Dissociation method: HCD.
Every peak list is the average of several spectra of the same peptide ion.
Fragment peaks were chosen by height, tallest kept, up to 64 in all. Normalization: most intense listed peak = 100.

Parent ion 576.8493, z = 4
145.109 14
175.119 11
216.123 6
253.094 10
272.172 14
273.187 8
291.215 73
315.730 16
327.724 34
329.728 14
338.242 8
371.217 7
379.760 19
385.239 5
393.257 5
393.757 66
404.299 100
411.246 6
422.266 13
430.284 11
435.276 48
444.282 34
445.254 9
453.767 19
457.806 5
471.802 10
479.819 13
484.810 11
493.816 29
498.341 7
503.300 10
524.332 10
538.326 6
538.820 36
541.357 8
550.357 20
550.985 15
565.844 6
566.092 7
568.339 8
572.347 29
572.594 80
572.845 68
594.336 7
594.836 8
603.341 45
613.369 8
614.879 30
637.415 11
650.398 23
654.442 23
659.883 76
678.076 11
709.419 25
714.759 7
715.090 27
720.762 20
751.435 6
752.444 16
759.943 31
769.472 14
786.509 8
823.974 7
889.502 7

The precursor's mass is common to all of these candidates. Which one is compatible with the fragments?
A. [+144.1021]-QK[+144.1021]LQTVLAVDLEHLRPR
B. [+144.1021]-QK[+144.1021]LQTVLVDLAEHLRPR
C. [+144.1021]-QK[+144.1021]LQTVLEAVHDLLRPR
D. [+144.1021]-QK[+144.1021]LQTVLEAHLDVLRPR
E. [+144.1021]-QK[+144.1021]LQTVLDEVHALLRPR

It is C, [+144.1021]-QK[+144.1021]LQTVLEAVHDLLRPR. Matched b and y ion counts: 16 for A, 16 for B, 26 for C, 20 for D and 19 for E.

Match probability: 99%
Assigned peaks: 175.119 is y1, 272.172 is y2, 541.357 is y4, 654.442 is y5, 327.724 is y5^2+, 769.472 is y6, 385.239 is y6^2+, 453.767 is y7^2+, 503.300 is y8^2+, 538.820 is y9^2+, 603.341 is y10^2+, 659.883 is y11^2+, 709.419 is y12^2+, 759.943 is y13^2+, 823.974 is y14^2+, 678.076 is y16^3+, 273.187 is b2^2+, 329.728 is b3^2+, 786.509 is b4, 393.757 is b4^2+, 444.282 is b5^2+, 493.816 is b6^2+, 550.357 is b7^2+, 614.879 is b8^2+, 650.398 is b9^2+, 550.985 is b12^3+, 411.246 is y3-17, 524.332 is y4-17, 637.415 is y5-17, 752.444 is y6-17, 889.502 is y7-17, 445.254 is y7-17^2+, 594.336 is y10-18^2+, 435.276 is b5-18^2+, 484.810 is b6-18^2+, 572.347 is precursor-18^4+, 572.594 is precursor-17^4+, 253.094 is int. HD, 145.109 is tag ion, 572.845 is precursor-17^4+ isotope, 594.836 is y10-18^2+ isotope